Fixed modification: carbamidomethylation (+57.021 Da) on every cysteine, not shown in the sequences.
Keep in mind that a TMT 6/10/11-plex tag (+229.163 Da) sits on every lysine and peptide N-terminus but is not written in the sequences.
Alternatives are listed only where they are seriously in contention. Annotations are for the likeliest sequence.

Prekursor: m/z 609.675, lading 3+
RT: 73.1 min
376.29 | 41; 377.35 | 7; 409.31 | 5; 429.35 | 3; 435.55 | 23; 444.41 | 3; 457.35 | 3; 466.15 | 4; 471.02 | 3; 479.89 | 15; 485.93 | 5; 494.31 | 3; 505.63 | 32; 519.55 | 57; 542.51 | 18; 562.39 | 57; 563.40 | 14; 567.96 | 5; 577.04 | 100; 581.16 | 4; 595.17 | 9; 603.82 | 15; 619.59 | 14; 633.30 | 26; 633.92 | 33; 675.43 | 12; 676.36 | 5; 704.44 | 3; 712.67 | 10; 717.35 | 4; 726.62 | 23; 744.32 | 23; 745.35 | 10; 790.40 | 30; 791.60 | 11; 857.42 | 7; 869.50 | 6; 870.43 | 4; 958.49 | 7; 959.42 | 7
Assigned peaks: 577.04 = b8 2+ | 562.39 = y2 | 519.55 = b7-H2O 2+ | 376.29 = y1 | 633.30 = b9 2+ | 435.55 = y5 2+ | 744.32 = b4 | 726.62 = b10 2+ | 542.51 = y7 2+ | 479.89 = b6 2+ | 603.82 = precursor-H2O 3+ | 563.40 = y2 isotope | 675.43 = y3 | 745.35 = b4 isotope | 377.35 = y1 isotope | 857.42 = b5 | 958.49 = b6 | 869.50 = y5 | 567.96 = b8-H2O 2+ | 485.93 = y6 2+ | 676.36 = y3 isotope | 581.16 = b3 | 870.43 = y5 isotope | 717.35 = b10-H2O 2+ | 429.35 = b5 2+ | 494.31 = b2
Best candidate: TYSYLTPD(-h2o)LWK, probability 75%
Precursor neutral mass: 1826.003 Da

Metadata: Species in the dataset: Homo sapiens and Mus musculus. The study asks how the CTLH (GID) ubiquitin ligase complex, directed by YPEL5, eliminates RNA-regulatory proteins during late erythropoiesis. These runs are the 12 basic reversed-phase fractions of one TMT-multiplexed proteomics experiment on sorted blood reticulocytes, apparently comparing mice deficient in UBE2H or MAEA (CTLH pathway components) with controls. Sample details: material: sorted blood reticulocytes; method: TMT multiplexed, SPS-MS3 with FAIMS; fraction: BPRP fraction 02. Enzyme used for proteolysis: trypsin. Method used for fragmentation: CID. Fragment m/z values are accurate only to about 0.5.